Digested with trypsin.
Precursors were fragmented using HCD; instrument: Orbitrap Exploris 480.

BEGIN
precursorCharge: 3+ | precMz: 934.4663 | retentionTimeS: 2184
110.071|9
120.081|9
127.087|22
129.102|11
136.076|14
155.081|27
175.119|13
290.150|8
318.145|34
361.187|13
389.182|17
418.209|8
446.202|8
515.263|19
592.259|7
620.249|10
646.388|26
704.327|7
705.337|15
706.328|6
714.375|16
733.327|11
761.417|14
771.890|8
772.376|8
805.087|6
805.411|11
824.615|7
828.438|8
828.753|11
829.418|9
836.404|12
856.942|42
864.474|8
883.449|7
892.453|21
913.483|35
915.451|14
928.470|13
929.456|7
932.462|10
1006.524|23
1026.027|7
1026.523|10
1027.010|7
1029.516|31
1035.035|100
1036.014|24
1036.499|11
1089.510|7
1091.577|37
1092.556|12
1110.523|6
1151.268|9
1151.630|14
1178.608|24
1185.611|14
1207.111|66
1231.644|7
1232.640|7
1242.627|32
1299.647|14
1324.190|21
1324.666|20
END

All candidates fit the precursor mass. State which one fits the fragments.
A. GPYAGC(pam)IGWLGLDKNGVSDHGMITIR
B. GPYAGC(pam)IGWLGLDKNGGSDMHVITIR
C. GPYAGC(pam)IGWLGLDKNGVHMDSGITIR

C = GPYAGC(pam)IGWLGLDKNGVHMDSGITIR. Per candidate, the matched b and y ions number 23 for A, 21 for B and 26 for C.

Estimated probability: 0.90
Peaks accounted for:
110.071,imm. H
127.087,a2
136.076,imm. Y
155.081,b2
175.119,y1
290.150,a3
318.145,b3
361.187,a4
389.182,b4
418.209,a5
446.202,b5
515.263,y9(2+)
592.259,a6
620.249,b6
646.388,y6
705.337,a7
714.375,y13(2+)
733.327,b7
761.417,y7
771.890,y14(2+)
828.438,y15(2+)
828.753,y23(3+)
856.942,y16(2+)
892.453,y8
913.483,y17(2+)
928.470,prec-H2O(3+)
1006.524,y18(2+)
1026.027,y19-H2O(2+)
1026.523,y19-NH3(2+)
1029.516,y9
1035.035,y19(2+)
1089.510,b10
1091.577,y20(2+)
1178.608,y21(2+)
1185.611,y11
1207.111,y22(2+)
1242.627,y23(2+)
1299.647,y12